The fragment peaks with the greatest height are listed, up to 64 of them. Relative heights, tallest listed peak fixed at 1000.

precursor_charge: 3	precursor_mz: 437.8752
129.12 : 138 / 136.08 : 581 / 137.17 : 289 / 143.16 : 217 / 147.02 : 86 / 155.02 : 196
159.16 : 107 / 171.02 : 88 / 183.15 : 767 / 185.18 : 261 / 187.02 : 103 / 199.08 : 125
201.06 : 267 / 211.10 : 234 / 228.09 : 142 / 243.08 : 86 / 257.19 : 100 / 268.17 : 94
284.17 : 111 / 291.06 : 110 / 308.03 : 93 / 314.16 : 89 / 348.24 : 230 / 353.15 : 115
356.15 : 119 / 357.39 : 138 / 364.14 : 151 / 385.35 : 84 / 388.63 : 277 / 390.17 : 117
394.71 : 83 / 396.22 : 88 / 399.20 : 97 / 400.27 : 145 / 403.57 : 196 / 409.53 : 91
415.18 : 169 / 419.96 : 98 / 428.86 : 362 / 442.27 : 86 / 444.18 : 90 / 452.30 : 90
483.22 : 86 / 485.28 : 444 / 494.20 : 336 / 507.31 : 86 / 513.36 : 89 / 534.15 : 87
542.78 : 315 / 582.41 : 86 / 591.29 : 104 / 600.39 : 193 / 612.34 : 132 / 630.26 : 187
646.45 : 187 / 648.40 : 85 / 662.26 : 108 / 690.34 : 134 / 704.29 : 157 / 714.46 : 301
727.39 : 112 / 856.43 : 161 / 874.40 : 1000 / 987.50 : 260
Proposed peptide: INPIC(cam)NDHYR(+10)
Posterior probability: 0.99
Next best: -
Mods: carbamidomethylation on C5 and a heavy SILAC label on R10
Monoisotopic mass: 1310.6065 Da
Precursor error: -2.1 ppm
Intensity explained: 38%
Bond coverage: 8 of 9
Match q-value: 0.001
Protein: Lymphokine-activated killer T-cell-originated protein kinase (PBK, Q96KB5)
Protein positions: 66-75
Organism: Homo sapiens
Measured neutral mass: 1310.604 Da
Residues whose order the peaks leave open: I1-N2
What each peak is:
immonium Y 136.08
y1 185.18
b2 228.09
y2 348.24
y6-H2O²⁺ 428.86
y3 485.28
y7²⁺ 494.20
y8²⁺ 542.78
y4 600.39
y5 714.46
y6 874.40
y7 987.50

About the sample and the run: Biological source: Homo sapiens. Experimental condition: strain: HEK293 Flp-In T-REx; material: whole cell lysate; medium: SILAC DMEM high glucose with 10% dialyzed FBS; time: 72 h after siRNA transfection; silac mix: TRABD siRNA versus non-targeting siRNA. The proteins had been digested by trypsin. MS2 spectra: HCD, acquired on Orbitrap Ascend. The fragment scans are low resolution (about ±0.5 m/z).